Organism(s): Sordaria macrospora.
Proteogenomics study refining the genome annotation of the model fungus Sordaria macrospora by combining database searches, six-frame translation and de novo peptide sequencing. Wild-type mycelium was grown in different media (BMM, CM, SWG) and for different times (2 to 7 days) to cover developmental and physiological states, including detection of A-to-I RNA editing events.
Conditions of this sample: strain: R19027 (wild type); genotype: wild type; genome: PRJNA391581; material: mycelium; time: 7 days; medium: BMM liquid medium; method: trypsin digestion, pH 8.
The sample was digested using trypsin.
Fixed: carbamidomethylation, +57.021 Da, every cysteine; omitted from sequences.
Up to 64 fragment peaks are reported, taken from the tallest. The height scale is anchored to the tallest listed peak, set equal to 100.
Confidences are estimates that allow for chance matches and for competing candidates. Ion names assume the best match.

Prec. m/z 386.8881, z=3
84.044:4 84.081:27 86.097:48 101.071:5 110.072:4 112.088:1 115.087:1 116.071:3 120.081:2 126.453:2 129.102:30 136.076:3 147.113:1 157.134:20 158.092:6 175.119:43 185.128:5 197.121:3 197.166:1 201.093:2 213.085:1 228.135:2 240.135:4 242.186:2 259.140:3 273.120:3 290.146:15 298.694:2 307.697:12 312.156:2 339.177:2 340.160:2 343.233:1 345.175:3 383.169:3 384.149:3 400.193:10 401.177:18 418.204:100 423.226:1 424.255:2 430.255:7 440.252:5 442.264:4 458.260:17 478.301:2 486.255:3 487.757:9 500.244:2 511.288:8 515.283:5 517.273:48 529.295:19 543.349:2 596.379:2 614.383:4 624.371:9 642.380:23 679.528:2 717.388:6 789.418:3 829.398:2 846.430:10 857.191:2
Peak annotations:
mz,ion
84.044,imm(E-H2O)
84.081,imm(K-NH3)
86.097,imm(L/I)
101.071,imm(Q)
112.088,imm(R-NH3)
157.134,a2
158.092,y1-NH3
175.119,y1
185.128,b2
201.093,y3-NH3++
228.135,VQ internal
242.186,LK internal
259.140,y4++
273.120,y2-NH3
290.146,y2
345.175,KES internal
400.193,y3-H2O
401.177,y3-NH3
418.204,y3
424.255,b4-H2O
442.264,b4
458.260,LKES internal
500.244,y4-NH3
511.288,b5-H2O
517.273,y4
529.295,b5
614.383,a6
624.371,b6-H2O
642.380,b6
717.388,y6
829.398,y7-NH3
846.430,y7
Shortlist:
1) ALKESLVQDR | 99%
PTMs: none; Formula: C49H87N15O17; Error: +1.8 ppm; Protein: Proteasome subunit alpha type (SMACR_06621, A0A8S8ZIE7); Protein positions: 194-203; Organism: Sordaria macrospora; Observed mass: 1157.642 Da; Stretches of unproven order: A1-L2